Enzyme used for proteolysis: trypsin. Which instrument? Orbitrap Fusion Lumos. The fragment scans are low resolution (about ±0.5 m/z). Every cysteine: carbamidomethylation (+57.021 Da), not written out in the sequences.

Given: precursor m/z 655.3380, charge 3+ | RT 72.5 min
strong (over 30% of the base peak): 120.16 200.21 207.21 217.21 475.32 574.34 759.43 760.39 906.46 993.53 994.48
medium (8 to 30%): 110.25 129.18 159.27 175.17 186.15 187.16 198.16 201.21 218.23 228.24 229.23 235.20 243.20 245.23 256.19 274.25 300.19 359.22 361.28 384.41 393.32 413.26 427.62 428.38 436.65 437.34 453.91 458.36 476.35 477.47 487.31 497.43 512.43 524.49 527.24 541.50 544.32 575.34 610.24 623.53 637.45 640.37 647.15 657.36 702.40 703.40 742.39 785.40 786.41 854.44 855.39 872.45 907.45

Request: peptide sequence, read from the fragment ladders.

The precursor at m/z 655.3380, charge 3+, has a neutral mass of 1962.992 Da.

y ions read from the C-terminal end; the starting point is water plus a proton (19.018):
y1 175.17: +156.15 = R
y2 274.25: +99.08 = V
y3 361.28: +87.03 = S
y4 475.32: +114.04 = N
y5 574.34: +99.02 = V
y6 702.40: +128.06 = K/Q
y7 759.43: +57.03 = G
y8 906.46: +147.03 = F
y9 993.53: +87.07 = S
Mass difference, last y ion to MH+: 970.47 = residues not identified by this step

b series, N-terminal residue first, counted from a proton (1.007):
b2 245.23: +244.22 = possibly D + E, or F + P, or L/I + M, or M(+15.99) + P
b3 359.22: +113.99 = N
b4 487.31: +128.09 = K/Q
b5 544.32: +57.01 = G
b6 657.36: +113.04 = L/I
b7 785.40: +128.04 = K/Q
b8 872.45: +87.05 = S

b 872.45 plus y 993.53 differs from the neutral mass plus two protons by 99.03 = V

So far the sequence reads <244.22>N(K/Q)GL(K/Q)SVSFG(K/Q)VNSVR, with masses in place of the unread parts. I and L are not distinguished.

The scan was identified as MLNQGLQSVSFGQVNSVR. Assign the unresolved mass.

244.22 Da is ML, whose residues add up to 244.125.
Its calculated mass is 1962.995 Da, and the precursor gives 1962.992.

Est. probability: 99%
Fragment matches: 175.17 [y1]; 274.25 [y2]; 361.28 [y3]; 475.32 [y4]; 574.34 [y5]; 702.40 [y6]; 759.43 [y7]; 906.46 [y8]; 453.91 [y8++]; 993.53 [y9]; 497.43 [y9++]; 245.23 [b2]; 359.22 [b3]; 487.31 [b4]; 544.32 [b5]; 657.36 [b6]; 785.40 [b7]; 872.45 [b8]; 256.19 [y2-H2O]; 742.39 [y7-NH3]; 527.24 [b5-NH3]; 640.37 [b6-NH3]; 854.44 [b8-H2O]; 217.21 [a2]; 120.16 [F immonium]; 476.35 [y4 isotope]; 703.40 [y6 isotope]; 760.39 [y7 isotope]; 786.41 [b7 isotope]; 907.45 [y8 isotope]